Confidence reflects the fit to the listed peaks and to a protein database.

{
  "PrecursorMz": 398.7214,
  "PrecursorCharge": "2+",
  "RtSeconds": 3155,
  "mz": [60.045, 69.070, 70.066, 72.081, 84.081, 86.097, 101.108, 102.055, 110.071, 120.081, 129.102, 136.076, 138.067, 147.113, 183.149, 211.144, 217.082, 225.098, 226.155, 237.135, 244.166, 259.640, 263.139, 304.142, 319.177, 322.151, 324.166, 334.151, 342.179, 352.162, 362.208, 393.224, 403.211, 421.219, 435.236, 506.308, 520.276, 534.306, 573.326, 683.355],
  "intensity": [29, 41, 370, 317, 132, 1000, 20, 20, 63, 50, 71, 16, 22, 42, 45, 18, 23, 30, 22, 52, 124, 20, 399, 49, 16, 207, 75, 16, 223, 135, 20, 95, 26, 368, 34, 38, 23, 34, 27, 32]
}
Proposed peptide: IPSHVPF
Confidence: 80%
Could also be: something else - 20%
Identified fragments: 263.139 y2 +PF; 362.208 y3 +V; 683.355 y6 +PSH; 342.179 y6(2+); 211.144 b2 +IP; 435.236 b4 +SH; 534.306 b5 +V; 183.149 a2; 506.308 a5; 225.098 int SH; 237.135 int HV; 304.142 int PSH-H2O; 322.151 int PSH; 324.166 int SHV; 421.219 int PSHV; 60.045 imm S; 70.066 imm P; 72.081 imm V; 86.097 imm L/I; 110.071 imm H; 120.081 imm F

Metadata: Source species: Bos taurus. Sample details: strain: German Holstein; material: kidney cortex and medulla; medium: total mixed ration, 15% crude protein. Digested with trypsin. Acquisition instrument: Q Exactive HF.